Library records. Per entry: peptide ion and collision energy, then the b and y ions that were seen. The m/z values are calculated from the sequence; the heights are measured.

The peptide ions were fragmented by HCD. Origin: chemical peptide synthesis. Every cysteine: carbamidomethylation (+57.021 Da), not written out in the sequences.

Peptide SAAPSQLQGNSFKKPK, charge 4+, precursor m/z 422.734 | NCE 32
  147.113 [28] = y1
  159.076 [74] = b2
  230.114 [42] = b3
  244.166 [100] = y2
  327.166 [16] = b4
  367.732 [13] = y6++
  372.261 [26] = y3
  424.753 [6] = y7++
  453.264 [40] = y8++
  486.940 [11] = y13+++
  500.355 [17] = y4
  517.293 [33] = y9++
  542.257 [17] = b6
  573.835 [31] = y10++
  647.424 [6] = y5
  655.341 [5] = b7
  681.380 [18] = y12++
  734.456 [14] = y6
  848.499 [6] = y7
  905.520 [26] = y8

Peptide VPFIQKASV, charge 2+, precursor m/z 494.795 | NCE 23
  118.086 [6] = y1
  197.128 [9] = b2
  205.118 [13] = y2
  344.197 [4] = b3
  396.734 [5] = y7++
  404.250 [2] = y4
  445.261 [100] = y8++
  457.281 [2] = b4
  532.309 [8] = y5
  585.340 [1] = b5
  645.393 [9] = y6
  713.434 [1] = b6
  784.472 [4] = b7
  792.461 [22] = y7
  871.504 [2] = b8
  889.514 [9] = y8

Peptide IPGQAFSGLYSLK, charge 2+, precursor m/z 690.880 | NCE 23
  147.113 [10] = y1
  211.144 [11] = b2
  260.197 [4] = y2
  268.166 [4] = b3
  347.229 [5] = y3
  396.224 [8] = b4
  467.261 [6] = b5
  510.292 [2] = y4
  557.301 [3] = y10++
  585.811 [2] = y11++
  614.330 [6] = b6
  634.338 [100] = y12++
  680.398 [4] = y6
  701.362 [4] = b7
  758.383 [4] = b8
  767.430 [7] = y7
  914.498 [9] = y8
  985.535 [9] = y9
  1170.615 [9] = y11

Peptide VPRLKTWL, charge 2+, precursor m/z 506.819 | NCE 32
  132.102 [15] = y1
  197.128 [3] = b2
  297.708 [1] = b5++
  318.181 [37] = y2
  348.232 [16] = b6++
  353.230 [15] = b3
  408.758 [1] = y6++
  441.271 [65] = b7++
  457.285 [70] = y7++
  466.314 [7] = b4
  547.324 [4] = y4
  594.409 [100] = b5
  695.456 [49] = b6
  816.509 [9] = y6
  881.536 [11] = b7
  913.562 [50] = y7

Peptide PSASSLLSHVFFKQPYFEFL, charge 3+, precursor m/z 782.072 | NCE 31
  132.102 [30] = y1
  185.092 [53] = b2
  256.129 [16] = b3
  279.170 [100] = y2
  343.161 [15] = b4
  430.193 [6] = b5
  440.730 [92] = b9++
  490.264 [52] = b10++
  543.277 [14] = b6
  555.281 [9] = y4
  563.798 [13] = b11++
  637.332 [20] = b12++
  656.361 [11] = b7
  683.348 [7] = y10++
  701.380 [13] = b13++
  743.393 [15] = b8
  765.409 [33] = b14++
  801.411 [5] = y12++
  813.936 [4] = b15++
  815.397 [38] = y6
  844.927 [2] = y13++
  880.452 [16] = b9
  895.467 [9] = b16++
  901.469 [2] = y14++
  943.456 [8] = y7
  969.001 [9] = b17++
  979.521 [20] = b10
  1001.527 [5] = y16++
  1033.523 [19] = b18++
  1045.043 [9] = y17++
  1071.551 [14] = y8
  1080.562 [13] = y18++
  1107.057 [4] = b19++
  1124.078 [21] = y19++
  1126.589 [17] = b11
  1218.619 [12] = y9
  1273.658 [14] = b12
  1365.688 [23] = y10
  1401.753 [2] = b13
  1464.756 [3] = y11
  1529.811 [3] = b14